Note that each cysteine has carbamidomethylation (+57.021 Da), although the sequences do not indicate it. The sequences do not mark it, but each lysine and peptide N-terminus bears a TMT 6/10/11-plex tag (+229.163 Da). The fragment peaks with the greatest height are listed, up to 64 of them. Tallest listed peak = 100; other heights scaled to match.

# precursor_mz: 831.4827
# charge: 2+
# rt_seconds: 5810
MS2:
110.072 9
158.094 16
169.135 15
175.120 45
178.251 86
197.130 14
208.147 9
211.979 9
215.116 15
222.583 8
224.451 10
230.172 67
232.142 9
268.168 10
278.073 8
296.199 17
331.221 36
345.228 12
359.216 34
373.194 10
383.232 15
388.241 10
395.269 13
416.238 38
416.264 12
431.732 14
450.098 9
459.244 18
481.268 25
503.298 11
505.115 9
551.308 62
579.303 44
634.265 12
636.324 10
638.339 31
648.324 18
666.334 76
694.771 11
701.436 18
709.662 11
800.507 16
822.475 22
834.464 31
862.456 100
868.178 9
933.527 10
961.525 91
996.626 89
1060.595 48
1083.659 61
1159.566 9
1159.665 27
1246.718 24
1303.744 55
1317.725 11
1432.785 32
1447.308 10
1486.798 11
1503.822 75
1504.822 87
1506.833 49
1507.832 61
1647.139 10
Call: EGYSPVVVVSAIGR (confidence 99%)
PTMs: only the fixed ones
Chemical formula: C72[13C]4H125N18[15N]O22
Calculated monoisotopic mass: 1660.9351 Da
Explained intensity: 66%
From protein: Aspartokinase (Dhaf_3659, B8FQY9)
Position in protein: 32-45
Species: Desulfitobacterium hafniense
Peak labels:
* 158.09 = y1-NH3
* 169.14 = int(PV-CO)
* 175.12 = y1
* 197.13 = int(PV)
* 215.12 = y2-NH3
* 230.17 = cleaved tag
* 232.14 = y2
* 296.20 = int(PVV)
* 331.22 = a1
* 345.23 = y3
* 359.22 = b1
* 383.23 = int(SPVV)
* 388.24 = a2
* 395.27 = int(PVVV)
* 416.24 = b2
* 416.26 = y4
* 503.30 = y5
* 551.31 = a3
* 579.30 = b3
* 638.34 = a4
* 648.32 = b4-H2O
* 666.33 = b4
* 701.44 = y7
* 800.51 = y8
* 822.48 = precursor-H2O++
* 834.46 = a6
* 862.46 = b6
* 933.53 = a7
* 961.53 = b7
* 996.63 = y10
* 1060.60 = b8
* 1083.66 = y11
* 1159.67 = b9
* 1246.72 = y12
* 1303.74 = y13
* 1317.73 = b11

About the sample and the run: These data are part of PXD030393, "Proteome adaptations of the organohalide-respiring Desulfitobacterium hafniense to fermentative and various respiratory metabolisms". Organism(s): Desulfitobacterium hafniense DCB-2. Sample conditions: strain: DCB-2; material: cells; extract: OFF-Gel peptide fraction; fraction: 04. enzyme=trypsin. MS/MS on Orbitrap Fusion Lumos, fragmentation by HCD.